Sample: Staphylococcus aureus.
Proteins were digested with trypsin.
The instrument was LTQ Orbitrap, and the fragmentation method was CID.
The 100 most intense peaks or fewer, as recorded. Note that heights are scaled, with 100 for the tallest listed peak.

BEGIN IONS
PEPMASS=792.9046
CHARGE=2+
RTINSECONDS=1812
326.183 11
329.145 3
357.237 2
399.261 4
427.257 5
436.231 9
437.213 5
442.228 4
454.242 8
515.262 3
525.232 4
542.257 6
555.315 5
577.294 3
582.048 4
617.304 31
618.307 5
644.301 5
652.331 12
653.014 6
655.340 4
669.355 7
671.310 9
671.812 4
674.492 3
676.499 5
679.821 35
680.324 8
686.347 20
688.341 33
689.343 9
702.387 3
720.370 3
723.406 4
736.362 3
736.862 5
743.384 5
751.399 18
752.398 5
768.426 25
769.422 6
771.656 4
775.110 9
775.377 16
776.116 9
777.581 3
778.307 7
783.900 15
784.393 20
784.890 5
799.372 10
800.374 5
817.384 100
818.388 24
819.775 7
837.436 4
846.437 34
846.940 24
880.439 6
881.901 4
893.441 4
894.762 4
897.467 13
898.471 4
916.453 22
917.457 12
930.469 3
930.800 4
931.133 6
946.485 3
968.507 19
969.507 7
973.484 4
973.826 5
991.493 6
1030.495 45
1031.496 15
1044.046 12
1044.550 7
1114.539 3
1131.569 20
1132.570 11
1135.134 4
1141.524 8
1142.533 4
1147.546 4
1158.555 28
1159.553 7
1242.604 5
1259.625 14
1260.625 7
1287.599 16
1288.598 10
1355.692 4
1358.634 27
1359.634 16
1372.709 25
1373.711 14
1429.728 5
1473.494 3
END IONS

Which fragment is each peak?
mz,ion
326.183,y3+
454.242,y4+
617.304,y5+
688.341,y6+
817.384,y7+
916.453,y8+
1030.495,y9+
1158.555,y10+
1287.599,y11+
644.301,y11++
1358.634,y12+
679.821,y12++
736.362,y13++
427.257,b4+
555.315,b5+
669.355,b6+
768.426,b7+
897.467,b8+
968.507,b9+
1131.569,b10+
1259.625,b11+
1372.709,b12+
1429.728,b13+
436.231,y4-H2O+
437.213,y4-NH3+
671.310,y6-NH3+
799.372,y7-H2O+
1141.524,y10-NH3+
652.331,b6-NH3+
751.399,b7-NH3+
880.439,b8-NH3+
1114.539,b10-NH3+
1242.604,b11-NH3+
1355.692,b12-NH3+
399.261,a4+
783.900,precursor-H2O++
784.393,precursor-NH3++
329.145,internal AEQ
442.228,internal LAEQ
618.307,y5+ iso1
680.324,y12++ iso1
689.343,y6+ iso1
736.862,y13++ iso1
752.398,b7-NH3+ iso1
784.890,precursor-NH3++ iso1
800.374,y7-H2O+ iso1
818.388,y7+ iso1
898.471,b8+ iso1
917.457,y8+ iso1
969.507,b9+ iso1
1031.496,y9+ iso1
1132.570,b10+ iso1
1142.533,y10-NH3+ iso1
1159.553,y10+ iso1
1260.625,b11+ iso1
1288.598,y11+ iso1
1359.634,y12+ iso1
1373.711,b12+ iso1

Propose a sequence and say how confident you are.
1. ILAEQNVEAYQIGH, 99%